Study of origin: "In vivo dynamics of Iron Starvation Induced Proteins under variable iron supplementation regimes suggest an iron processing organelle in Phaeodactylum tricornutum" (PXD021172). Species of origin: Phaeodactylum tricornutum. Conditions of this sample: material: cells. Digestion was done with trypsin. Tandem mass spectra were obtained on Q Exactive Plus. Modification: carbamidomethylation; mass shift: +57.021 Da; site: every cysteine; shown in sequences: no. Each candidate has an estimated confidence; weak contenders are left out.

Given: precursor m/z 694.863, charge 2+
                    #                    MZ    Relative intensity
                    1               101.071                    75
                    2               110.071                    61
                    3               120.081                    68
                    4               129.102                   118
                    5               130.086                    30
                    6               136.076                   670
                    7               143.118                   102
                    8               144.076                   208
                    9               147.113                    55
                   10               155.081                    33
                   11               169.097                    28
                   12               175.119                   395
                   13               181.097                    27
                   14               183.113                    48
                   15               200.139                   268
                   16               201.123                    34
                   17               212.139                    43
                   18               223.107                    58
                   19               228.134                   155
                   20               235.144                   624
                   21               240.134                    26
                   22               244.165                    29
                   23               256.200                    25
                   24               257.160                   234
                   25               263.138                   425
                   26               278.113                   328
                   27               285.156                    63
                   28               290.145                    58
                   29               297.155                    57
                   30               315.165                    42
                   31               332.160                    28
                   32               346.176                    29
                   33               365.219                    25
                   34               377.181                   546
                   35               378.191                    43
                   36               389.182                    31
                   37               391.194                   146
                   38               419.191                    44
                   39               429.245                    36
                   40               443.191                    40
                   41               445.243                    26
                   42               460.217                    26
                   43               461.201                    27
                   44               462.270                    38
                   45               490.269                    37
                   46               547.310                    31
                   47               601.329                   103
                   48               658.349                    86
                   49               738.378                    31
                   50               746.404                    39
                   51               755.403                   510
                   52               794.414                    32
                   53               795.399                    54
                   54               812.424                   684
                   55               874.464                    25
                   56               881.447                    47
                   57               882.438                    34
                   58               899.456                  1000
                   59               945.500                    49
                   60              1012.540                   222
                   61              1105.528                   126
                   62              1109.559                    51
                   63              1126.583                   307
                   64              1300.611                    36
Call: VYNLSGPGPITDR, firm
Modified residues: none
Elemental formula: C61H97N17O20
Bond coverage: 10 of 12
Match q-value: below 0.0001
Protein: NAD(P)-binding domain-containing protein (PTTT1_LOCUS31397, A0A8J9SAC1)
Position in protein: 242-254
Species: Phaeodactylum tricornutum
Residues whose order the peaks leave open: V1-Y2, P9-I10
Annotated peaks:
  136.076 imm. Y
  155.081 internal GP
  175.119 y1
  183.113 internal LS-H2O
  200.139 internal NL-CO
  201.123 internal LS
  228.134 internal NL
  235.144 a2
  263.138 b2
  278.113 internal YN
  290.145 y2
  297.155 internal NLS-H2O
  315.165 internal NLS
  365.219 internal PGPI
  377.181 b3
  391.194 y3
  462.270 a4
  490.269 b4
  601.329 y5
  658.349 y6
  738.378 y7-NH3
  755.403 y7
  794.414 y8-H2O
  795.399 y8-NH3
  812.424 y8
  881.447 y9-H2O
  882.438 y9-NH3
  899.456 y9
  1012.540 y10
  1109.559 y11-NH3
  1126.583 y11